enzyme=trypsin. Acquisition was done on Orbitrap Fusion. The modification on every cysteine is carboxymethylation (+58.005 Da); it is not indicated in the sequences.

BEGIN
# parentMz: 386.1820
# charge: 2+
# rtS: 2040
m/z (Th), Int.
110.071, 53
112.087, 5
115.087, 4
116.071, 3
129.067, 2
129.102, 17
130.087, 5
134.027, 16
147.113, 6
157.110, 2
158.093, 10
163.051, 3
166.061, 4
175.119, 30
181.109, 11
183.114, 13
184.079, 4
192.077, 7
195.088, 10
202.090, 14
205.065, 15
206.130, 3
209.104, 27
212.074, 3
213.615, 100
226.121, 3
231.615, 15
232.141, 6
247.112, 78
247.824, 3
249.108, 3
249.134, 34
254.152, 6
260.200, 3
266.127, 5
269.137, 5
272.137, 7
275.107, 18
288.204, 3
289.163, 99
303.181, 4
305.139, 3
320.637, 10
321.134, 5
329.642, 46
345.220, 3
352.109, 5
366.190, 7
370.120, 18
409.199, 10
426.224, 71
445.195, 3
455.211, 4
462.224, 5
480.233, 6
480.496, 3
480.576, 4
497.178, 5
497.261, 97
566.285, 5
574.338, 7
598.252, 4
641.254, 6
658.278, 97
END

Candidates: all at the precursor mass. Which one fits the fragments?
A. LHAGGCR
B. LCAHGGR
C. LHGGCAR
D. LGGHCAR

Option B. Totals of matched b and y ions: 3 for A, 10 for B, 3 for C and 3 for D.

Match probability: 99%
Peak assignments: y1 = 175.119 | y2 = 232.141 | y3 = 289.163 | y4 = 426.224 | y4^2 = 213.615 | y5 = 497.261 | y5^2 = 249.134 | y6 = 658.278 | y6^2 = 329.642 | b2 = 275.107 | y1-H2O = 157.110 | y1-NH3 = 158.093 | y3-NH3 = 272.137 | y4-NH3 = 409.199 | y5-NH3 = 480.233 | y6-NH3 = 641.254 | a2 = 247.112 | internal AH-CO = 181.109 | internal HG = 195.088 | internal AH = 209.104 | internal AHG = 266.127 | internal CAH = 370.120 | imm. H = 110.071 | imm. R-NH3 = 112.087